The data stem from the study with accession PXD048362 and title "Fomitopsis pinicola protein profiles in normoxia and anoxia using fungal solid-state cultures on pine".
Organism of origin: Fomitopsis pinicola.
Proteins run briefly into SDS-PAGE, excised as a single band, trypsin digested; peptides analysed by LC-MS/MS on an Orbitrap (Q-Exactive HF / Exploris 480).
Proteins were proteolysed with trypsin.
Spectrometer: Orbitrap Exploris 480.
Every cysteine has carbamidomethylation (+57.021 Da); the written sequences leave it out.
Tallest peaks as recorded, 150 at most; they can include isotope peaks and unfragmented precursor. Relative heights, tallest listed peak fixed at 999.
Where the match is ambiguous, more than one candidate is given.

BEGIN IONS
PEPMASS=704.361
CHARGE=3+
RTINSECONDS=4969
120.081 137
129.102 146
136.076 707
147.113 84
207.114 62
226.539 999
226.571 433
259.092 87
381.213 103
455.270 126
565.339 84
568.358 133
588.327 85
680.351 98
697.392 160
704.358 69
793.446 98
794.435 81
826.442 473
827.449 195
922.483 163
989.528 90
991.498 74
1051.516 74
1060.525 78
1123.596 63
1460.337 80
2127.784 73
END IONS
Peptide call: RQAVIEEYAEEIDALYAK [0.99]
Elemental formula: C94H147N23O32; Theoretical neutral mass: 2110.0582 Da; Share of listed intensity explained: 57%; Neutral mass: 2110.061 Da
Peak labels: 129.102: y1-H2O | 136.076: immonium Y | 147.113: y1 | 259.092: int(EE) | 381.213: y3 | 455.270: b4 | 565.339: y5 | 568.358: b5 | 680.351: y6 | 697.392: b6 | 704.358: precursor^3+ | 793.446: y7 | 826.442: b7 | 827.449: b7 M+1 | 922.483: y8 | 1051.516: y9 | 1060.525: b9